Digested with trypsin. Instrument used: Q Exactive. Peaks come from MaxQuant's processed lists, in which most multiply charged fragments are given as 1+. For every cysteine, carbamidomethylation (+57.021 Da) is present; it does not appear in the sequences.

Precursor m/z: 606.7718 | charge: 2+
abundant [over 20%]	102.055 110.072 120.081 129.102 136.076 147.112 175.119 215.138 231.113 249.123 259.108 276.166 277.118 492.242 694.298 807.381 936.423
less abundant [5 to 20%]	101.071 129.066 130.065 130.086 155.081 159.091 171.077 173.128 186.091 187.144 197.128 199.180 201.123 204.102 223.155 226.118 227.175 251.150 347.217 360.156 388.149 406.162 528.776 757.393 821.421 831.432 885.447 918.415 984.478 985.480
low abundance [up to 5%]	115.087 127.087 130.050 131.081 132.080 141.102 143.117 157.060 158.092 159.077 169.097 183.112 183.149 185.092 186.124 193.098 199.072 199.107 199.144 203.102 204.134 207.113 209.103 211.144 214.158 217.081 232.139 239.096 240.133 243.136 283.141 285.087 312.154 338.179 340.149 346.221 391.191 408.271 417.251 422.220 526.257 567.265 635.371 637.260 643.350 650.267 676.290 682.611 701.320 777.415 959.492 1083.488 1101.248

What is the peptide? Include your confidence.
  EFEISDTDTR - 99%

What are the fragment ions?
y6+ (694.298), y2+ (276.166), a2+ (249.123), y7+ (807.381), y8+ (936.423), a1+ (102.055), b2-H2O+ (259.108), Imm-F (120.081), y1+ (175.119), b2+ (277.118), y4+ (492.242), internal EI-CO (215.138), b3-H2O+ (388.149), b3+ (406.162), internal IS (201.123), internal IS-CO (173.128), y8-H2O+ (918.415), y6-H2O+ (676.290), internal DT (217.081), internal IS-H2O (183.112), y3+ (391.191), y1-NH3+ (158.092), internal EI (243.136), y9+ (1083.488), internal DT-H2O (199.072)

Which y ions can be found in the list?
y1, y2, y3, y4, y6, y7, y8 and y9.

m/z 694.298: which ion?
The m/z 694.298 peak is y6+, meaning the last 6 residues (SDTDTR), charge 1+.